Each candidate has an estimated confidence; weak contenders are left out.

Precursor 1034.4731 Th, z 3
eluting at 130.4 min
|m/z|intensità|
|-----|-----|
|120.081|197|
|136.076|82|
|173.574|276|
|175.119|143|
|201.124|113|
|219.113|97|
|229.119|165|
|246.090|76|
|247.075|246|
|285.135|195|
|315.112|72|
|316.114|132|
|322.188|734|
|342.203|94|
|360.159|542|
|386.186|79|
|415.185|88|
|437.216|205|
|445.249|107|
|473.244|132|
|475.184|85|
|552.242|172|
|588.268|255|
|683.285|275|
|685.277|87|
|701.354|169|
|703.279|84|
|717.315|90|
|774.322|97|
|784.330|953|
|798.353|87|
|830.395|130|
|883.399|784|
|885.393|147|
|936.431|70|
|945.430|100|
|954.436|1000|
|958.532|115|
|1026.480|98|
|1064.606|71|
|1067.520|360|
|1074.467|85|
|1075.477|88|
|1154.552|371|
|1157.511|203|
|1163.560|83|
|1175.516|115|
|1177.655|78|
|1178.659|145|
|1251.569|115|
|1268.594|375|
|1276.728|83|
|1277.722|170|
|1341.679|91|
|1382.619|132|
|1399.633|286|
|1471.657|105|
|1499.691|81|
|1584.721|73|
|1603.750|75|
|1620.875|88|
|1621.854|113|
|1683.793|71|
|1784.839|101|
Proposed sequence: MDLIDLEDETIDAEVMNSLAVTMDDFR
P(correct): 99%
Molecular formula: C130H209N31O50S3
Mass error: +1.5 ppm
Share of listed intensity explained: 75%
Protein match: Transitional endoplasmic reticulum ATPase (Vcp, Q01853)
Position in protein: 427-453
Taxon: Mus musculus
Stretches of unproven order: M1-D2, I11-V15
Explained peaks: 175.119 -> y1; 322.188 -> y2; 437.216 -> y3; 219.113 -> y3++; 552.242 -> y4; 683.285 -> y5; 784.330 -> y6; 883.399 -> y7; 954.436 -> y8; 1067.520 -> y9; 1154.552 -> y10; 1268.594 -> y11; 1399.633 -> y12; 247.075 -> b2; 360.159 -> b3; 473.244 -> b4; 588.268 -> b5; 701.354 -> b6; 830.395 -> b7; 945.430 -> b8; 1074.467 -> b9; 1175.516 -> b10; 936.431 -> y8-H2O; 1251.569 -> y11-NH3; 1382.619 -> y12-NH3; 1157.511 -> b10-H2O; 445.249 -> a4; 201.124 -> SL internal; 229.119 -> DL internal; 246.090 -> MN internal; 316.114 -> DAE internal; 342.203 -> DLI internal; 415.185 -> DAEV internal; 120.081 -> imm. F; 1075.477 -> b9 M+1

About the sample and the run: Sample source (organism): Mus musculus. Experimental condition: material: lacrimal gland; strain: BALB/c; health: healthy control; time: 38 weeks of age; extract: urea lysate, S-Trap tryptic digest. The proteins underwent trypsin digestion. Measured on Orbitrap Fusion ETD (HCD).